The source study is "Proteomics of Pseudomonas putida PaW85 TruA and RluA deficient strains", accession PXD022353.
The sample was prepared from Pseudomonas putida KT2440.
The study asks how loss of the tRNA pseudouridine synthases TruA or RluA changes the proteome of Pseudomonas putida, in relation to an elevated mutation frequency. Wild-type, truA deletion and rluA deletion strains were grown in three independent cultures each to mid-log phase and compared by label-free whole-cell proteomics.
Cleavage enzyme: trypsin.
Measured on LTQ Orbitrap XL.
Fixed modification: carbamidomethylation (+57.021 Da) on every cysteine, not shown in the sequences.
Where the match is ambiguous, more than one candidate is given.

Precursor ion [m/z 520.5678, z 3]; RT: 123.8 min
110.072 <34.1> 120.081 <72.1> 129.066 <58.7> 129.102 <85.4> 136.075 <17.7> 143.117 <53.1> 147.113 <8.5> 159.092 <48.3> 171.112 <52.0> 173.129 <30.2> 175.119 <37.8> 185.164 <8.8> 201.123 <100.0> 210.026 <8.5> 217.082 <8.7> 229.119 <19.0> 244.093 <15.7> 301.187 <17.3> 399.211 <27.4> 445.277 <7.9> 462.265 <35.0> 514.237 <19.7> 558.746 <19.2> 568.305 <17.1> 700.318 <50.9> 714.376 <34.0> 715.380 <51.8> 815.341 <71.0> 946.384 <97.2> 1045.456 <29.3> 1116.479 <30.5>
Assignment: AGDTVAVMDWDSHR
Confidence: 99%
Elemental formula: C65H98N20O23S; Theoretical neutral mass: 1558.6834 Da; Mass error: -1.2 ppm; Cleavages seen: 10 of 13; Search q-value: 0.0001; From protein: Medium-chain-fatty-acid CoA ligase (PP_0763, Q88PT5); Location: 67-80; Precursor neutral mass: 1558.682 Da
Ions assigned:
110.072 immonium H
129.066 b2
143.117 int(VA-CO)
159.092 immonium W
171.112 int(VA)
173.129 int(TV-CO)
175.119 y1
201.123 int(TV)
217.082 int(DT)
244.093 b3
399.211 y3
514.237 y4
558.746 y9^2
700.318 y5
815.341 y6
946.384 y7
1045.456 y8
1116.479 y9